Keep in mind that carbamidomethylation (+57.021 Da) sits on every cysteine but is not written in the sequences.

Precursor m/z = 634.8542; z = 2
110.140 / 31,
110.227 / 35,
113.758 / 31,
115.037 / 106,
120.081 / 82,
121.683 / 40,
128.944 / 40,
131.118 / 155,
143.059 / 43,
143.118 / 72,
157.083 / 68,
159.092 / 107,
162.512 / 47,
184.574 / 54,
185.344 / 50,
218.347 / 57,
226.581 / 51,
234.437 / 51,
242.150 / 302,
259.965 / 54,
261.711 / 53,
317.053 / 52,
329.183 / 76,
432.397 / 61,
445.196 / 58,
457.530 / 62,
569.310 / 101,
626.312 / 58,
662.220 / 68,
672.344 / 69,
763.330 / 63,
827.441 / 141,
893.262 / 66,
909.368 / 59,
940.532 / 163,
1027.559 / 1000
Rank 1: LQSLDALLEMK[Label:13C(6)15N(2)]
How sure: toss-up, 55%
Lower-ranked matches: none of these (toss-up, 45%)
Observed mass: 1267.694 Da
Annotated peaks:
242.150	b2
329.183	b3
569.310	y10-H2O²⁺
827.441	y7
940.532	y8
1027.559	y9

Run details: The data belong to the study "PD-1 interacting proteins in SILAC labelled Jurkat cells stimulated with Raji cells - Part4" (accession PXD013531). The sample was obtained from Homo sapiens. Proteolytic enzyme: trypsin. Analysis was carried out on Orbitrap Fusion Lumos. Peaks come from MaxQuant's processed lists, in which most multiply charged fragments are given as 1+.